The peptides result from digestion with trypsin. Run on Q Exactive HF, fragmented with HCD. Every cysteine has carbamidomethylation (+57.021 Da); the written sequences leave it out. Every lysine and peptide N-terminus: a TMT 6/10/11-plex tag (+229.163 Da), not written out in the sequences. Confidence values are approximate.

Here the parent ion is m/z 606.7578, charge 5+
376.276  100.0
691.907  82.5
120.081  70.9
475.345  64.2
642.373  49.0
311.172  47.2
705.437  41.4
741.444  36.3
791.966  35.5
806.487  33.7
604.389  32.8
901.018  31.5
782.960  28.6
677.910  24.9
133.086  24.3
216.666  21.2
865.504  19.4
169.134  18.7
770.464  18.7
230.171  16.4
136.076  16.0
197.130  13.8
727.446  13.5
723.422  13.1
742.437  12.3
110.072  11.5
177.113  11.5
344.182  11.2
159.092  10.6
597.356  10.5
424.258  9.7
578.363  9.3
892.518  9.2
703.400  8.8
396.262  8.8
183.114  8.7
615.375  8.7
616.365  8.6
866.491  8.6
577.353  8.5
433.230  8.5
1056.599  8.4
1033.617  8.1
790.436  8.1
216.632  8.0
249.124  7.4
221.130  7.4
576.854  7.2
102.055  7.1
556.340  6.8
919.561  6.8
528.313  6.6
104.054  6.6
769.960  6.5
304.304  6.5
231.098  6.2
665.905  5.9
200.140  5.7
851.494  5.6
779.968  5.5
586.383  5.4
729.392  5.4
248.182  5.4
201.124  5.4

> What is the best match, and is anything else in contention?
VETGILRPGMVVTFAPVNITTEVK - confident, 99%

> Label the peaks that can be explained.
376.276 is y1, 475.345 is y2, 604.389 is y3, 705.437 is y4, 806.487 is y5, 919.561 is y6, 1033.617 is y7, 615.375 is y9^2+, 576.854 is b9^2+, 642.373 is b10^2+, 691.907 is b11^2+, 741.444 is b12^2+, 791.966 is b13^2+, 865.504 is b14^2+, 901.018 is b15^2+, 586.383 is y3-H2O, 782.960 is b13-H2O^2+, 892.518 is b15-NH3^2+, 169.134 is int PV-CO, 183.114 is int VT-H2O, 197.130 is int PV, 201.124 is int VT, 221.130 is int TF-CO, 231.098 is int ET, 249.124 is int TF, 311.172 is int PVN, 424.258 is int PVNI, 102.055 is imm. E, 104.054 is imm. M, 120.081 is imm. F, 230.171 is tag ion, 577.353 is b9^2+ isotope